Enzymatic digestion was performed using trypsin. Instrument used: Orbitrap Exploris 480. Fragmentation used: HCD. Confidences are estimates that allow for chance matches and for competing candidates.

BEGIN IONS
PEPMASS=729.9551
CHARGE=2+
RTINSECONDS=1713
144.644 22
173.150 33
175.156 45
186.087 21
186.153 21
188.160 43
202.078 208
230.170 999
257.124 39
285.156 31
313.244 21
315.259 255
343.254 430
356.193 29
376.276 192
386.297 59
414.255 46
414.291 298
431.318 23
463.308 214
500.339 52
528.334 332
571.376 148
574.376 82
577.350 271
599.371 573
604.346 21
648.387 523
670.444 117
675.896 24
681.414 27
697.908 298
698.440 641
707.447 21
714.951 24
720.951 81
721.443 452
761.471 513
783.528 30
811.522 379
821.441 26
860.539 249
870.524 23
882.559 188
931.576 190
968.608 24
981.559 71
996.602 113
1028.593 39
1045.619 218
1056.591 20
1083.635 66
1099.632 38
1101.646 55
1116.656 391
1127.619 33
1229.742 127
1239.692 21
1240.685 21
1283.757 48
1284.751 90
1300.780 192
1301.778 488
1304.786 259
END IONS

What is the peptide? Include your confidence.
  [TMT6plex]-LANAVIANSK[TMT6plex] (prob. 99%)

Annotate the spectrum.
230.170 cleaved tag; 698.440 b5; 599.371 b4; 648.387 y4; 761.471 y5; 721.443 p-NH3^2; 343.254 b1; 1116.656 y9; 811.522 b6; 528.334 b3; 414.291 b2; 577.350 y3; 315.259 a1; 860.539 y6; 1045.619 y8; 463.308 y2; 376.276 y1; 931.576 y7; 882.559 b7; 571.376 a4; 670.444 a5; 996.602 b8; 720.951 p-H2O^2; 1083.635 b9; 386.297 a2; 500.339 a3; 257.124 internal-ANA; 1028.593 y8-NH3; 1099.632 y9-NH3; 285.156 internal-NAV; 783.528 a6; 356.193 internal-ANAV; 681.414 b5-NH3; 968.608 a8; 186.087 internal-AN

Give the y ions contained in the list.
y1, y2, y3, y4, y5, y6, y7, y8 and y9.

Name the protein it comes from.
Tetratricopeptide repeat protein (EU348_00025, A0A411DH07, Chryseobacterium indologenes), residues 848 to 857.

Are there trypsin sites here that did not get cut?
There are none.

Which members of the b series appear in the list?
b1, b2, b3, b4, b5, b6, b7, b8 and b9.